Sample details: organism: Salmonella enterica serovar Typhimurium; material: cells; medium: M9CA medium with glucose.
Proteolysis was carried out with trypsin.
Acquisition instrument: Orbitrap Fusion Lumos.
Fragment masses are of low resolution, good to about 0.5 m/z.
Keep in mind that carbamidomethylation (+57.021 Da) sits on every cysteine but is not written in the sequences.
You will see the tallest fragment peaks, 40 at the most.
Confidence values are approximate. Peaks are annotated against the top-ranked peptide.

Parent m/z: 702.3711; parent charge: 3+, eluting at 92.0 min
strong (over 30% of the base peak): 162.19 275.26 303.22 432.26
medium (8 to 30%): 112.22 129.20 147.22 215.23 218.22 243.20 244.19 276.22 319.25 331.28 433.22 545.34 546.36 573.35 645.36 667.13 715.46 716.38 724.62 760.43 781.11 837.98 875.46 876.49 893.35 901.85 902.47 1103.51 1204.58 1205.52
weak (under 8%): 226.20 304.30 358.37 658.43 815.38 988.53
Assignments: a(1) 112.22 | y(1)-H2O 129.20 | y(1) 147.22 | y(2) 218.22 | a(2) 275.26 | b(2) 303.22 | y(3) 331.28 | b(3) 432.26 | b(3) isotope 433.22 | b(4) 545.34 | y(5) 546.36 | y(6) 645.36 | b(5) 658.43 | y(12)^2 667.13 | y(13)-H2O^2 715.46 | y(13)^2 724.62 | y(7) 760.43 | y(14)^2 781.11 | y(8) 875.46 | y(8) isotope 876.49 | y(16)^2 902.47 | y(9) 988.53 | y(10) 1103.51 | y(11) 1204.58 | y(11) isotope 1205.52
Call: [Delta:H(2)C(2)]-IYELLDKTDIDDVSQLAK
Conf.: 0.90
Modified residues: an acetaldehyde adduct on the N-terminus
Calculated mass: 2104.0940 Da
Share of listed intensity explained: 71%
Cleavages seen: 15 of 17
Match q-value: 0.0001
Measured neutral mass: 2104.091 Da